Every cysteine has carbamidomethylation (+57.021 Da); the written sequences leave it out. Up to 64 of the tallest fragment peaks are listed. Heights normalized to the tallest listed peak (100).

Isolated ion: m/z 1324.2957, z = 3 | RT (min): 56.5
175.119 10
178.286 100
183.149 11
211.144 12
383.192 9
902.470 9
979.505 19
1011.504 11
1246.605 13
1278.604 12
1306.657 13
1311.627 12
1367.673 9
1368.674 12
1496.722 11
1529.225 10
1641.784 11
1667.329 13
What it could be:
1. LPLGDEYQEQLESNFADM(+15.99)ANIGGRPGGAITAGCFLSR - toss-up, 60%
Fragment annotation: {"y1": 175.12, "a2": 183.15, "b2": 211.14, "int. PLGD": 383.19, "y18(2+)": 902.47, "y20-CH4SO(2+)": 979.51, "y20(2+)": 1011.50, "y25-CH4SO(2+)": 1246.61, "y25(2+)": 1278.60, "y13": 1306.66}

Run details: Source species: Escherichia coli. Enzyme: trypsin. What were the spectra measured on? Orbitrap Fusion Lumos.